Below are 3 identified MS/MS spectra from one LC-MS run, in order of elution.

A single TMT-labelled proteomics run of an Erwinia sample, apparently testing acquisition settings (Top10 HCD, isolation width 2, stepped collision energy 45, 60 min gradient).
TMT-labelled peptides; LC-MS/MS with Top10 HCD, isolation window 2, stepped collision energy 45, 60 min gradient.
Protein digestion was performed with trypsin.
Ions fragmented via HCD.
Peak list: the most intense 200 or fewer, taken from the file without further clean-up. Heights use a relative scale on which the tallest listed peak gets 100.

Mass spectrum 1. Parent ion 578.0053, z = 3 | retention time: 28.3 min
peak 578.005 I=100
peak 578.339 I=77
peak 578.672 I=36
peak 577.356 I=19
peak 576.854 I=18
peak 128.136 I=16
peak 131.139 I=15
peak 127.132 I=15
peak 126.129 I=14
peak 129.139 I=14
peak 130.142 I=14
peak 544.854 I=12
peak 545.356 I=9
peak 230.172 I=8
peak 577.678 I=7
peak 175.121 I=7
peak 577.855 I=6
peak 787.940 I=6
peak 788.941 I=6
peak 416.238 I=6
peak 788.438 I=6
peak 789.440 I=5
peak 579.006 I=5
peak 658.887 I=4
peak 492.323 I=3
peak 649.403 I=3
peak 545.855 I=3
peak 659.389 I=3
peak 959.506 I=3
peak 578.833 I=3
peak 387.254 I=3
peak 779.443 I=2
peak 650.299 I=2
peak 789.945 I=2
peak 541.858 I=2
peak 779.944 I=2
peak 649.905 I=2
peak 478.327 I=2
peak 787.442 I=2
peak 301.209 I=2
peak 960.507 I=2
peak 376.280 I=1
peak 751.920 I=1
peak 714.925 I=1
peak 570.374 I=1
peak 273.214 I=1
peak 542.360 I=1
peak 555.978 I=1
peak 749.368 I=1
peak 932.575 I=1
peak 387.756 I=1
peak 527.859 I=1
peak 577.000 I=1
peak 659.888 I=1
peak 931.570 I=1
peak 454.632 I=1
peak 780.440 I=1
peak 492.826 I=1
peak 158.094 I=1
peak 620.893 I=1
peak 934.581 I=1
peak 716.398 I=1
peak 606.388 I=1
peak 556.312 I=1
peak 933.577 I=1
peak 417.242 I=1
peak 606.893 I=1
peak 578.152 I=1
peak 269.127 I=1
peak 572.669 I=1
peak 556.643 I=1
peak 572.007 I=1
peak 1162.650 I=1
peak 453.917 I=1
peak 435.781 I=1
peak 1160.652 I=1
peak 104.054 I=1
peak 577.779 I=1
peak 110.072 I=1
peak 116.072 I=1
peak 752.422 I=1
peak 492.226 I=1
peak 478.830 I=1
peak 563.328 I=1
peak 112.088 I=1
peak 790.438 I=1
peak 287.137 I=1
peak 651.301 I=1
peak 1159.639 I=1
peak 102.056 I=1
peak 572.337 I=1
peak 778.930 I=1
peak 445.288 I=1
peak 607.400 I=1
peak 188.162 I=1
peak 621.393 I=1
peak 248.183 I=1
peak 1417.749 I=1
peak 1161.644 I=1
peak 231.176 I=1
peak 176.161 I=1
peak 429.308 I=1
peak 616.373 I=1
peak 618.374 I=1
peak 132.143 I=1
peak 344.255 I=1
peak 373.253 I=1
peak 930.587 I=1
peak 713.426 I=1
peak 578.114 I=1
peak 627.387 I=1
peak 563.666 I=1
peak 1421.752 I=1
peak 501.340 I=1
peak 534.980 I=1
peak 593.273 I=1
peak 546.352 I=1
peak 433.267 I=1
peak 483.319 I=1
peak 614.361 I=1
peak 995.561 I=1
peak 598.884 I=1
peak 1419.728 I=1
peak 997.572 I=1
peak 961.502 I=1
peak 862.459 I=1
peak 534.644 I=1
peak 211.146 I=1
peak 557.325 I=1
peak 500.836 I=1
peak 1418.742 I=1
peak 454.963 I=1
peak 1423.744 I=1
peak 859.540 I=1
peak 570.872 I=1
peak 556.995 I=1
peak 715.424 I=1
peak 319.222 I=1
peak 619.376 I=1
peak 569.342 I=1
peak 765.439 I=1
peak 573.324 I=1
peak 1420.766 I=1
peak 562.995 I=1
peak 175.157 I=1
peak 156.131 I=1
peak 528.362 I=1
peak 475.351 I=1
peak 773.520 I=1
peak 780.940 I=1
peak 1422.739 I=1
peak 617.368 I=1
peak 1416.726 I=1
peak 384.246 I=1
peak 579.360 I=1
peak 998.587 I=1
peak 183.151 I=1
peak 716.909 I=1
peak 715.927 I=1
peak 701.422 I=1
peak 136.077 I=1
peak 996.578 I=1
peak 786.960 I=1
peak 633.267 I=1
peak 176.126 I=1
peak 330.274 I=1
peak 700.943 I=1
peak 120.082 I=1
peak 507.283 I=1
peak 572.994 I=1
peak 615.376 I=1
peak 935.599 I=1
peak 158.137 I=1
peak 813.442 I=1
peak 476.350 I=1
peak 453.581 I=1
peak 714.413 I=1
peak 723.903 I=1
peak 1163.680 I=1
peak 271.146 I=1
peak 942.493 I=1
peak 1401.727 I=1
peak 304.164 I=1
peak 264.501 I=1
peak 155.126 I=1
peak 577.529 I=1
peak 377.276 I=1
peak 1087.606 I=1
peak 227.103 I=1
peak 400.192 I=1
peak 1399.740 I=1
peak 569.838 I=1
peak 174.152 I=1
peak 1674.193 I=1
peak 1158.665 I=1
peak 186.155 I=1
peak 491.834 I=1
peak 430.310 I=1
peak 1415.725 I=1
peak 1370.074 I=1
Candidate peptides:
* (tmt)-ADK(tmt)PLVGTGMER	very high
Chemical formula: C69[13C]8H132N18[15N]2O22S
Theoretical neutral mass: 1730.9755 Da
Matched intensity: 70%
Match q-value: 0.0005
Identified fragments:
ion	m/z
y1	175.121
y2	304.164
y4	492.226
y5	593.273
y6	650.299
y7	749.368
y8	862.459
y9	959.506
y10++	658.887
y11++	716.398
b1	301.209
b2	416.238
b3++	387.254
b4++	435.781
b5++	492.323
b6++	541.858
b7++	570.374
b8++	620.893
b9++	649.403
b10++	714.925
b11++	779.443
y1-NH3	158.094
y2-NH3	287.137
y6-NH3	633.267
b5-H2O++	483.319
a1	273.214
precursor-H2O+++	572.007
precursor+++	578.005
int PL-CO	183.151
int PL	211.146
imm. E	102.056
imm. M	104.054
imm. R-NH3	112.088
intact tag	230.172
reporter ion	126.129
reporter ion	127.132
reporter ion	128.136
reporter ion	129.139
reporter ion	130.142
reporter ion	131.139
reporter ion 13C	132.143
y1 13C	176.126
intact tag 13C	231.176
b3++ 13C	387.756
b2 13C	417.242
b5++ 13C	492.826
b6++ 13C	542.360
b7++ 13C	570.872
precursor-H2O+++ 13C	572.337
precursor-H2O+++ 13C2	572.669
precursor+++ 13C	578.339
precursor+++ 13C2	578.672
precursor+++ 13C3	579.006
b8++ 13C	621.393
b9++ 13C	649.905
y6 13C	651.301
y10++ 13C	659.389
y10++ 13C2	659.888
b10++ 13C	715.424
b10++ 13C2	715.927
b11++ 13C	779.944
b11++ 13C2	780.440
b11++ 13C3	780.940
y9 13C	960.507
y9 13C2	961.502

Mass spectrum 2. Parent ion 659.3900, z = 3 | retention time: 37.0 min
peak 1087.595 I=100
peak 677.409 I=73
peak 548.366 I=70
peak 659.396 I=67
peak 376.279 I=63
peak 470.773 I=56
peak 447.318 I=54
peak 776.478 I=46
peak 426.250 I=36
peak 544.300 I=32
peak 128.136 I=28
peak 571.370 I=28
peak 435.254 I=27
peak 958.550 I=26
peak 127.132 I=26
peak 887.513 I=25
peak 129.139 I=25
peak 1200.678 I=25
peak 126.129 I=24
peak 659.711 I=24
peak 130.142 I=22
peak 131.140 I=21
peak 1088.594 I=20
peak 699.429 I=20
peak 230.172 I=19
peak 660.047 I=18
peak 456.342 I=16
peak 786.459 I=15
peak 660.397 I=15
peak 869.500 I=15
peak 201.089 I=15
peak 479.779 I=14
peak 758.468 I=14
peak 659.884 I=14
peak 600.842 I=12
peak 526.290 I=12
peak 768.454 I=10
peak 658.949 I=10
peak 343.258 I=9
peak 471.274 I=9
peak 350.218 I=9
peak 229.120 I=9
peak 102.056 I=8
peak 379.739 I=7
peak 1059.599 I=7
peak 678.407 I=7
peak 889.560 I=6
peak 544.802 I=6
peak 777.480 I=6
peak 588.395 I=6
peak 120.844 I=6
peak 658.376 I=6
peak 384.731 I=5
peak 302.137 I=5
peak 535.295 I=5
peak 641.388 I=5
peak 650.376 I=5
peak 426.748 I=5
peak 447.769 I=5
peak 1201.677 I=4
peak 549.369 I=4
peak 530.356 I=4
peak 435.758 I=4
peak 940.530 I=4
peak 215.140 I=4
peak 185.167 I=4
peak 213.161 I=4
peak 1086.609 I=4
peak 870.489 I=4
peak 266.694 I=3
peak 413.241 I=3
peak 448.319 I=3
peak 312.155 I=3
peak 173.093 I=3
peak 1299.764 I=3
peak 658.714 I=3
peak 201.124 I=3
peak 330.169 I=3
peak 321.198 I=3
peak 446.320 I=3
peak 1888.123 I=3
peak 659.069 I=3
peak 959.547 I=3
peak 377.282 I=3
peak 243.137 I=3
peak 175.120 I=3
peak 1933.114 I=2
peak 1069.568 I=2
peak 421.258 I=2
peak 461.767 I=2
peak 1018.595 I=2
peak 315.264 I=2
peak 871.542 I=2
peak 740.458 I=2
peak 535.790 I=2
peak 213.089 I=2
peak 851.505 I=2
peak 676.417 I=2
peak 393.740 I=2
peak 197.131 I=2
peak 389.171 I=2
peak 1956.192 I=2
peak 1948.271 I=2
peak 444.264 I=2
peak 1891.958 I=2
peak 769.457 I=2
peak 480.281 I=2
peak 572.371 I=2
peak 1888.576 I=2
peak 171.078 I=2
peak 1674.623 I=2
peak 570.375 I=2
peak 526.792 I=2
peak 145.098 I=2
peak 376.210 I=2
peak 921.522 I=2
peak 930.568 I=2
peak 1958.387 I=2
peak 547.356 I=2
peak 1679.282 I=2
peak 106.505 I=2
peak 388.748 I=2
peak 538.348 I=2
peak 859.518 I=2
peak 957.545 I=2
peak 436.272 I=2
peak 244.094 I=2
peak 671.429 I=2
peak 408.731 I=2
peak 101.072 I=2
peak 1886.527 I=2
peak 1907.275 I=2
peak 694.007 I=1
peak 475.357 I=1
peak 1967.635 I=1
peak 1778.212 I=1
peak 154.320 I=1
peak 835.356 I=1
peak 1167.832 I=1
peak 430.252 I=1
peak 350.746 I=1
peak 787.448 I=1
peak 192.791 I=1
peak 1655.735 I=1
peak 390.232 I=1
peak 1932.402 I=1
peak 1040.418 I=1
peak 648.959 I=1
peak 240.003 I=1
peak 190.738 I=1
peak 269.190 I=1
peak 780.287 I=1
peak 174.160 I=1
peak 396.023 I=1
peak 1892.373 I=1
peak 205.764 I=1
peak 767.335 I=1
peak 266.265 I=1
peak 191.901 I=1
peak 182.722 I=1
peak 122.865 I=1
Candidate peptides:
* (tmt)-LIDQSTAEIVETAK(tmt)	very high
Chemical formula: C81[13C]8H152N18[15N]2O29
Theoretical neutral mass: 1975.1243 Da
Matched intensity: 68%
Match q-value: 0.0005
Identified fragments:
ion	m/z
y1	376.279
y2	447.318
y3	548.366
y4	677.409
y5	776.478
y6	889.560
b1	343.258
b2	456.342
b3	571.370
b4	699.429
b5	786.459
b6	887.513
b7	958.550
b8	1087.595
b9	1200.678
y3-H2O	530.356
y4-H2O	659.396
y5-H2O	758.468
y5-H2O++	379.739
b5-H2O	768.454
b6-H2O	869.500
b6-NH3	870.489
b7-H2O	940.530
a1	315.264
a6	859.518
a8	1059.599
int TA-CO	145.098
int TA	173.093
int IV-CO	185.167
int AE	201.089
int ID-CO	201.124
int IV	213.161
int EI-CO	215.140
int ID	229.120
int EI	243.137
int DQ	244.094
int TAE	302.137
int VET-H2O	312.155
int VET	330.169
int STAE	389.171
int AEIV	413.241
imm. Q	101.072
imm. E	102.056
intact tag	230.172
reporter ion	126.129
reporter ion	127.132
reporter ion	128.136
reporter ion	129.139
reporter ion	130.142
reporter ion	131.140
y1 13C	377.282
y2 13C	448.319
y3 13C	549.369
b3 13C	572.371
y4 13C	678.407
b5-H2O 13C	769.457
y5 13C	777.480
b7 13C	959.547
b8 13C	1088.594
b9 13C	1201.677

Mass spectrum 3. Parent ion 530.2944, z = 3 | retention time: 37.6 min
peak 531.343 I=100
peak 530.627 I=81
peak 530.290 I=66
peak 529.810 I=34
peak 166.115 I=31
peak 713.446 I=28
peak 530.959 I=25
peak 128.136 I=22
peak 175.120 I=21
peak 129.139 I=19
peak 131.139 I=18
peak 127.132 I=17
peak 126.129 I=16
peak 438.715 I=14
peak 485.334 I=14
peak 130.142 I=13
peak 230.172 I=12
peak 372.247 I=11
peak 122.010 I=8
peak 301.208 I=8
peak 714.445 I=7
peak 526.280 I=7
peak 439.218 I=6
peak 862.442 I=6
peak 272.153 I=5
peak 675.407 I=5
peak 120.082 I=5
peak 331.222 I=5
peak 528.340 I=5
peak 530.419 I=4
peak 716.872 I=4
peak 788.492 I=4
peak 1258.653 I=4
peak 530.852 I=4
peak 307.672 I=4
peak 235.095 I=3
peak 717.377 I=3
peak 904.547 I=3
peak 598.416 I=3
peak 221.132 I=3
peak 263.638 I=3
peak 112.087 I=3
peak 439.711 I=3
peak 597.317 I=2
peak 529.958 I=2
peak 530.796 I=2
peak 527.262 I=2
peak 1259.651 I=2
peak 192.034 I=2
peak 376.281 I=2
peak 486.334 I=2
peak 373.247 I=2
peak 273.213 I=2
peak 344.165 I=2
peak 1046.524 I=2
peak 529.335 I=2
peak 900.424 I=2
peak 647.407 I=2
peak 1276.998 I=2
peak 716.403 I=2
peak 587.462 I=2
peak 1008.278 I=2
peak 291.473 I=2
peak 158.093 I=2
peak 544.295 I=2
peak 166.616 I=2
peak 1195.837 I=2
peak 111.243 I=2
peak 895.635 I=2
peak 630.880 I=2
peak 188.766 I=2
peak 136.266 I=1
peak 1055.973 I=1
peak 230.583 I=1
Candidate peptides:
* [+229.1629]-AALIDC[+45.9877]LAPDRR	high
Identified fragments:
ion	m/z
y1	175.120
y2	331.222
y2++	166.115
y4++	272.153
y5++	307.672
y7++	438.715
b1	301.208
b2	372.247
b3	485.334
b4	598.416
b5	713.446
b6	862.442
b10	1258.653
y1-NH3	158.093
y4-NH3	526.280
y4-NH3++	263.638
y5-NH3	597.317
a1	273.213
precursor+++	530.290
imm. R-NH3	112.087
intact tag	230.172
reporter ion	126.129
reporter ion	127.132
reporter ion	128.136
reporter ion	129.139
reporter ion	130.142
reporter ion	131.139
y2++ 13C	166.616
b2 13C	373.247
y7++ 13C	439.218
b3 13C	486.334
precursor+++ 13C	530.627
precursor+++ 13C2	530.959
b5 13C	714.445
b10 13C	1259.651